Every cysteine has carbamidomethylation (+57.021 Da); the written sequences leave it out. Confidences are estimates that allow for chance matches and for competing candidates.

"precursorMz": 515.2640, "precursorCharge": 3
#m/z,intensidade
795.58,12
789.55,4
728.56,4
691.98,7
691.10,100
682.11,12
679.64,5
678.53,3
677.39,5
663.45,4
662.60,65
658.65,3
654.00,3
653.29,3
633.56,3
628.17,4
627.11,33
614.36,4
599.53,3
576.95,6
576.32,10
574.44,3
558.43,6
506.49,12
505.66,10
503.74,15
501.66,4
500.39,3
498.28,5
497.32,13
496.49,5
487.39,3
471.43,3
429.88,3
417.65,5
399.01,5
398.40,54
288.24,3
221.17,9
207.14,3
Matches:
#1 YGATSDDLFWLKK [0.99]
Mods: none
Monoisotopic mass: 1542.7718 Da
Explained intensity: 51%
Backbone bonds with an ion: 5 of 12
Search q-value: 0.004
Specificity: one end was not made by the enzyme
Stretches of unproven order: S5-F9, W10-K13
Fragment annotation:
691.10 → y12^2
662.60 → y11^2
627.11 → y10^2
682.11 → y12-H2O^2
576.32 → y9^2
221.17 → b2
574.44 → y4

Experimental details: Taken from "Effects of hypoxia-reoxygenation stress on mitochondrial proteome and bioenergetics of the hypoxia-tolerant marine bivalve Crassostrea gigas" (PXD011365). Source organism: Magallana gigas. Sample conditions: material: gill mitochondria; extract: phosphoprotein-enriched mitochondrial proteins. The peptides result from digestion with trypsin. The spectra were recorded with CID fragmentation. Fragment masses are of low resolution, good to about 0.5 m/z.